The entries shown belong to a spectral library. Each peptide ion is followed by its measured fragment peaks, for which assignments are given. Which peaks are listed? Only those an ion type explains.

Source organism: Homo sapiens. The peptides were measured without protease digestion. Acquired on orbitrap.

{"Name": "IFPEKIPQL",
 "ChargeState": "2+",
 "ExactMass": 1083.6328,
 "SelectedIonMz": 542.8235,
 "peaks": [[84.044, 5, "imm E-18"], [84.081, 5, "imm K-17"], [86.097, 100, "imm L/I"], [101.071, 4, "imm Q"], [102.055, 5, "imm E"], [120.081, 65, "imm F"], [132.102, 8, "y1"], [199.107, 3, "PE-28 internal"], [226.118, 10, "PQ internal"], [227.102, 5, "PE internal"], [233.165, 52, "a2"], [242.149, 2, "y2-18"], [261.159, 12, "b2"], [340.187, 4, "y3-17"], [355.195, 17, "PEK internal"], [357.213, 39, "y3"], [468.281, 45, "PEKI internal"], [598.390, 4, "y5"], [727.432, 5, "y6"], [807.459, 9, "y7-17"], [824.485, 78, "y7"]]}
Estimated confidence: 0.99

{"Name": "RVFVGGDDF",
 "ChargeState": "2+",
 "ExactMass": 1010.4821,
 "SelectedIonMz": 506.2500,
 "peaks": [[72.081, 37, "imm V"], [87.056, 3, "GG-28 internal"], [88.040, 10, "imm D"], [115.051, 5, "GG internal"], [120.081, 100, "imm F"], [166.086, 84, "y1"], [173.056, 4, "GD internal"], [228.182, 3, "a2"], [230.077, 10, "GGD internal"], [231.060, 5, "DD internal"], [256.176, 4, "b2"], [263.102, 4, "y2-18"], [281.113, 15, "y2"], [288.082, 4, "GDD internal"], [345.103, 10, "GGDD internal"], [375.250, 5, "a3"], [403.245, 20, "b3"], [474.318, 27, "a4"], [502.313, 34, "b4"], [531.338, 2, "a5"], [559.334, 15, "b5"], [616.357, 17, "b6"], [731.383, 48, "b7"], [846.406, 80, "b8"]]}
Estimated confidence: 0.99

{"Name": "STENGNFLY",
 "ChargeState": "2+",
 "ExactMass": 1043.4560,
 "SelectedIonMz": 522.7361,
 "peaks": [[74.060, 3, "imm T"], [84.045, 2, "imm E-18"], [86.097, 100, "imm L/I"], [87.056, 2, "imm N"], [102.055, 2, "imm E"], [120.081, 22, "imm F"], [136.076, 33, "imm Y"], [172.072, 2, "NG internal"], [182.081, 38, "y1"], [189.086, 3, "b2"], [295.165, 3, "y2"], [432.170, 2, "b4"], [433.183, 2, "NGNF internal"], [585.230, 1, "b6-18"], [603.235, 4, "b6"], [750.301, 7, "b7"]]}
Estimated confidence: 0.99

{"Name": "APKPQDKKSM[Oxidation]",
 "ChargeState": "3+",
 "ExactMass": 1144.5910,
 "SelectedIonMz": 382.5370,
 "peaks": [[84.045, 1, "imm Q-17"], [84.081, 24, "imm K-17"], [141.102, 5, "a2"], [166.053, 3, "y1"], [169.097, 3, "b2"], [226.119, 5, "PQ internal"], [226.155, 19, "PK internal"], [253.085, 2, "y2"], [341.146, 1, "PQD internal"], [376.684, 1, "y6^2"], [376.868, 1, "precursor-17^3"], [469.239, 4, "KPQD internal"], [480.251, 3, "y8-18^2"], [480.742, 3, "y8-17^2"], [509.268, 9, "y4"], [566.293, 1, "PKPQD internal"], [624.300, 5, "y5"], [684.366, 1, "PQDKKS internal"], [752.360, 1, "y6"], [785.416, 17, "y7-64"], [849.416, 100, "y7"], [977.510, 27, "y8"], [1010.559, 8, "y9-64"], [1074.557, 84, "y9"]]}
Estimated confidence: 0.99